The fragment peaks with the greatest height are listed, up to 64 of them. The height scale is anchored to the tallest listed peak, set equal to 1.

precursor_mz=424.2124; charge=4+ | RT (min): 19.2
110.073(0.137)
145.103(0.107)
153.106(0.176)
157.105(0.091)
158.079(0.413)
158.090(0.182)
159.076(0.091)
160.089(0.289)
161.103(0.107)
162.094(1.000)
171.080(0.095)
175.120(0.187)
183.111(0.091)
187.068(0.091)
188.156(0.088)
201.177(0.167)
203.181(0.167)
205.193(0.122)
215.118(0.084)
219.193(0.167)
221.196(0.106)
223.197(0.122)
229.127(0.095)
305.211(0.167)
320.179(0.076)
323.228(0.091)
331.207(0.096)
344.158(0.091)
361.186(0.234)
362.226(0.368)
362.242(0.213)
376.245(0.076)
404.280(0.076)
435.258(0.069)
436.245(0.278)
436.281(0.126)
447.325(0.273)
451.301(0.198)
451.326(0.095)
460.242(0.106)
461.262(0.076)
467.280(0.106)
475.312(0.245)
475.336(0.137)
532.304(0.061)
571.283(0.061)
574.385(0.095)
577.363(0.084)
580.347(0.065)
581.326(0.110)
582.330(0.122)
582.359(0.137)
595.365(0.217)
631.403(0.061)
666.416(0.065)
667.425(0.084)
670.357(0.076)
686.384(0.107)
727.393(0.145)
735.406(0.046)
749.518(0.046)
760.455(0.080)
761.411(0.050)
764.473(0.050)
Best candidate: [+304.2054]-MPHGYDTQVGER
ID confidence: almost certain
PTMs: an iTRAQ 8-plex tag on the N-terminus; Elemental formula: C65[13C]7H112N21[15N]O23S; Calculated monoisotopic mass: 1692.8197 Da; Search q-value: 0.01; Precursor neutral mass: 1692.820 Da; Stretches of unproven order: P2-H3, Y5-Q8, G10-E11
Fragment annotation: 110.07 = imm(H), 158.09 = y1-17, 175.12 = y1, 305.21 = whole tag, 344.16 = y3-17, 361.19 = y3, 436.25 = b1, 460.24 = y4, 571.28 = y5-17, 670.36 = b3, 727.39 = b4

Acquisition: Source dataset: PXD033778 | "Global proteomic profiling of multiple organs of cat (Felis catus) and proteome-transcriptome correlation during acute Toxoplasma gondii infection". Source organism: Felis catus. The sample: time: 7 days post-infection. The proteins were cleaved with trypsin. Spectra from TripleTOF 5600.